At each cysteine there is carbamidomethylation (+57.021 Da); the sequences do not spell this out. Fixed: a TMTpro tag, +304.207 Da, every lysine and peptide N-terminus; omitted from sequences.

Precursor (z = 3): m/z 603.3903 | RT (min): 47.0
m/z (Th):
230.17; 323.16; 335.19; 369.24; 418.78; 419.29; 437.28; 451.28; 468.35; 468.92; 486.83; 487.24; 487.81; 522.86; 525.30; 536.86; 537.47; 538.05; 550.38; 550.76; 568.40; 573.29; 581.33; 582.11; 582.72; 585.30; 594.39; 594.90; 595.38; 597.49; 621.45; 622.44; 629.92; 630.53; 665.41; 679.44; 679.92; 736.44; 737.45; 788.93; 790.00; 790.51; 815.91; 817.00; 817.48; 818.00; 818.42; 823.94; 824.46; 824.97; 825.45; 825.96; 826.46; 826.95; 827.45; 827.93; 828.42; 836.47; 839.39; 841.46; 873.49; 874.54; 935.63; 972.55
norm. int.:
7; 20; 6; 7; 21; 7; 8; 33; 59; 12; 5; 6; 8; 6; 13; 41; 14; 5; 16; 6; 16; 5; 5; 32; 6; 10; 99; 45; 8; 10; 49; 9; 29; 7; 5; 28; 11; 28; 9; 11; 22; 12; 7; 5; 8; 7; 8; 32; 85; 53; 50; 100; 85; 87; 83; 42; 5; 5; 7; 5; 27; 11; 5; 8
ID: KVVHDAVK (near certain)
Molecular formula: C64[13C]21H145N15[15N]6O20
Calculated monoisotopic mass: 1807.1501 Da
Precursor mass error: -0.6 ppm
Intensity explained: 31%
Bonds covered: 6 of 7
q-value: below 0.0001
Fragment ions: 418.78 = b2++, 437.28 = y5++, 451.28 = y1, 468.35 = b3++, 486.83 = y6++, 550.38 = y2, 585.30 = b5-H2O++, 594.39 = b5++, 597.49 = p-H2O+++, 621.45 = y3, 622.44 = y3 isotope, 629.92 = b6++, 679.44 = b7++, 736.44 = y4, 836.47 = b2, 873.49 = y5, 874.54 = y5 isotope, 935.63 = b3, 972.55 = y6

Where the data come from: The sample originates from Streptomyces formicae. The sample: material: whole-cell biomass; medium: SFM agar; time: 5 days growth. Cleavage enzyme: trypsin. Spectra were acquired by CID fragmentation; the instrument was Orbitrap Eclipse. Fragments were measured at unit resolution, so match them within 0.5 m/z.